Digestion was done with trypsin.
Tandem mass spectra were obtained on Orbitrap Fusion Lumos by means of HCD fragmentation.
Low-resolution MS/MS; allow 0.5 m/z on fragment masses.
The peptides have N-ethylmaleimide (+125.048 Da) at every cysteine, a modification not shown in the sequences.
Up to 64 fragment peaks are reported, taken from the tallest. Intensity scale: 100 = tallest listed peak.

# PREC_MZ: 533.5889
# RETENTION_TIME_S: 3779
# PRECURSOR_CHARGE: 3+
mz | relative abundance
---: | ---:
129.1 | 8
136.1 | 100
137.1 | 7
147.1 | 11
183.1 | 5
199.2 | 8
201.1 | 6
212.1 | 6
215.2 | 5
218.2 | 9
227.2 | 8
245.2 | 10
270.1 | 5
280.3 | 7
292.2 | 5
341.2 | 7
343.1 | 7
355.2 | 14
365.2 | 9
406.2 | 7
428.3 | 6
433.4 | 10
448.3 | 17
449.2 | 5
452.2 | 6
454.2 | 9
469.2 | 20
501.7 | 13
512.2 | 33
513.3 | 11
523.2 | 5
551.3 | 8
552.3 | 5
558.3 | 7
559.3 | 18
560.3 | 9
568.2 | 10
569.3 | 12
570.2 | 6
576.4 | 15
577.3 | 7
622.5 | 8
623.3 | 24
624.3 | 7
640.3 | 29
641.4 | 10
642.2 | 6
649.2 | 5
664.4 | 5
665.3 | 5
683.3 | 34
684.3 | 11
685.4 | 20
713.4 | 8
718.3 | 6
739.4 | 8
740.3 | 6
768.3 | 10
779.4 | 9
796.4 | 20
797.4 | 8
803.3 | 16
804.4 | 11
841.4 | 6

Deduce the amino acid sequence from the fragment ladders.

The precursor at m/z 533.5889 with charge 3+ has a neutral mass of 1597.745 Da.

y ladder (C-terminus first), start = water + proton (19.018):
y1 147.1: +128.1 = K/Q
y2 218.2: +71.1 = A
y3 365.2: +147.0 = a gap consistent with F, or M(+15.99)
y4 512.2: +147.0 = F
y5 640.3: +128.1 = K/Q
y6 803.3: +163.0 = Y
From the last y ion to the whole peptide (MH+): 795.5 = an unread stretch

b-ion series, N-terminus onward, starting at 1.007 (a proton):
b2 212.1: +211.1 = a gap that could be N + P
b3 341.2: +129.1 = E
b4 469.2: +128.0 = K/Q
b5 568.2: +99.0 = V
b6 683.3: +115.1 = D
b7 796.4: +113.1 = L/I

Partial sequence: (211.1 Da)E(K/Q)VDLY(K/Q)F(147.0 Da)A(K/Q). L = Leu or Ile.

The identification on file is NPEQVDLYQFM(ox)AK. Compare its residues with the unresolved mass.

211.1: NP, 211.096 by calculation
147.0: M(ox), 147.035 by calculation
Total: 1597.745 Da calculated, 1597.745 Da from the precursor.

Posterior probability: 99%
Fragment ions:
136.1 Y immonium
683.3 b6
512.2 y4
640.3 y5
623.3 y5-NH3
685.4 y11-H2O++
796.4 b7
469.2 b4
803.3 y6
684.3 b6 isotope
147.1 y1
513.3 y4 isotope
641.4 y5 isotope
568.2 b5
365.2 y3
218.2 y2
129.1 y1-H2O
797.4 b7 isotope
341.2 b3
624.3 y5-NH3 isotope
212.1 b2
452.2 b4-NH3
201.1 y2-NH3
665.3 b6-H2O
183.1 y3++